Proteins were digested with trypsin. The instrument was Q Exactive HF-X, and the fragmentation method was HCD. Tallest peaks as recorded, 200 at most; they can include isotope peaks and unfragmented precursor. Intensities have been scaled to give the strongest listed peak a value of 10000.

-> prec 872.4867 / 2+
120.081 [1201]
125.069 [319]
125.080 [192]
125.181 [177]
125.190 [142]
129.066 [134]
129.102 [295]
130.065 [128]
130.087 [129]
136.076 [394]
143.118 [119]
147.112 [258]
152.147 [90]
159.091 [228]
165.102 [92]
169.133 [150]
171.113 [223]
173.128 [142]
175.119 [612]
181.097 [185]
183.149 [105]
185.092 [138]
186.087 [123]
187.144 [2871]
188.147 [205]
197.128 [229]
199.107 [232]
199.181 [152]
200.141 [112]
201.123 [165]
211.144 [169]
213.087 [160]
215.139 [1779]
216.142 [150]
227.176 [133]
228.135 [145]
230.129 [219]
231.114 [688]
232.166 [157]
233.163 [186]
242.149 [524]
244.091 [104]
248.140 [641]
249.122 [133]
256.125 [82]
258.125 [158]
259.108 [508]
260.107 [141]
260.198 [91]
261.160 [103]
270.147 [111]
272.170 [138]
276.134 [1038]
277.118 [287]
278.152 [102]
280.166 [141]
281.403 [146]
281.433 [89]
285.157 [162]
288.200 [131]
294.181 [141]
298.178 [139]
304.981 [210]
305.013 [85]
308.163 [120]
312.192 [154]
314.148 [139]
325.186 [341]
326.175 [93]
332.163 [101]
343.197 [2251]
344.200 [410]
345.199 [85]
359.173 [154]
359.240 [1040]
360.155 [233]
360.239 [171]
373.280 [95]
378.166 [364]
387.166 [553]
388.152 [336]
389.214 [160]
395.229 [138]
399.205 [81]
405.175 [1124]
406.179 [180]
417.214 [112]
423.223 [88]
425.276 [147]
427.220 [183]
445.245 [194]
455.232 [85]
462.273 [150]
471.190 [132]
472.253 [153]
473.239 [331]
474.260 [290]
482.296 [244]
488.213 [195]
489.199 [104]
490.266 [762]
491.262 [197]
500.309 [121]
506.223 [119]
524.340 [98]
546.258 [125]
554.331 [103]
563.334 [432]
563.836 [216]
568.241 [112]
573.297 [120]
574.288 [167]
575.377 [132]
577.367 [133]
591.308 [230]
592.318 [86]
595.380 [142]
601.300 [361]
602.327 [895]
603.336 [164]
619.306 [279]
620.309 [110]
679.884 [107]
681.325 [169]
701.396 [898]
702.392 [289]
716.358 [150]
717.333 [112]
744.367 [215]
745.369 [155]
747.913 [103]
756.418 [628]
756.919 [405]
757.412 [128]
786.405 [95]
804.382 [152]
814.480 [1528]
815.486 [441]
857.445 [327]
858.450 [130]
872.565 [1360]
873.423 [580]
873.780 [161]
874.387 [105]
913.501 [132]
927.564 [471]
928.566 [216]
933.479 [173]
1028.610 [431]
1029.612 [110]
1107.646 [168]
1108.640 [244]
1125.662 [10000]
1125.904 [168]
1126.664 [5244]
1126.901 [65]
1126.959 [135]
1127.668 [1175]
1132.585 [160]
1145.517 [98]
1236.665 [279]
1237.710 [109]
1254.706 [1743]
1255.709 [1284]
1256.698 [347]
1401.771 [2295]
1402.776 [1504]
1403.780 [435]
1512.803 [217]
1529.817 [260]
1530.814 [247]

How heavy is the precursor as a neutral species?
Taking the proton mass 1.00728 off the m/z and then multiplying by 2 gives 1742.959 Da.

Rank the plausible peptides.
TLQFEPTILVQDALR
Estimated confidence: secure
Next best: n/a

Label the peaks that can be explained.
120.081 Imm-F | 171.113 int(PT-CO) | 175.119 y_1 | 181.097 int(PT-H2O) | 187.144 a_2 | 188.147 a_2 13C | 197.128 b_2-H2O | 199.107 int(PT) | 199.181 int(IL-CO) | 200.141 int(VQ-CO) | 215.139 b_2 | 216.142 b_2 13C | 227.176 int(IL) | 228.135 int(VQ) | 242.149 int(LQ) | 244.091 int(QD) | 248.140 int(QF-CO) | 249.122 int(FE-CO) | 259.108 int(FE-H2O) | 276.134 int(QF) | 277.118 int(FE) | 288.200 y_2 | 294.181 int(PTI-H2O) | 312.192 int(PTI) | 325.186 b_3-H2O | 326.175 b_3-NH3 | 343.197 b_3 | 344.200 b_3 13C | 359.240 y_3 | 387.166 int(QFE-H2O) | 405.175 int(QFE) | 406.179 int(QFE) 13C | 425.276 int(PTIL) | 462.273 a_4 | 472.253 b_4-H2O | 473.239 b_4-NH3 | 490.266 b_4 | 524.340 int(PTILV) | 554.331 y_10-H2O++ | 563.334 y_10++ | 563.836 y_10++ 13C | 601.300 b_5-H2O | 602.327 y_5 | 603.336 y_5 13C | 619.306 b_5 | 620.309 b_5 13C | 701.396 y_6 | 716.358 b_6 | 756.418 y_13-H2O++ | 756.919 y_13-H2O++ 13C | 814.480 y_7 | 815.486 y_7 13C | 927.564 y_8 | 928.566 y_8 13C | 1028.610 y_9 | 1029.612 y_9 13C | 1107.646 y_10-H2O | 1108.640 y_10-NH3 | 1125.662 y_10 | 1126.664 y_10 13C | 1127.668 y_10 13C2 | 1254.706 y_11 | 1255.709 y_11 13C | 1401.771 y_12 | 1402.776 y_12 13C | 1403.780 y_12 13C2 | 1512.803 y_13-NH3

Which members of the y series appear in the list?
y1, y2, y3, y5, y6, y7, y8, y9, y10, y11 and y12.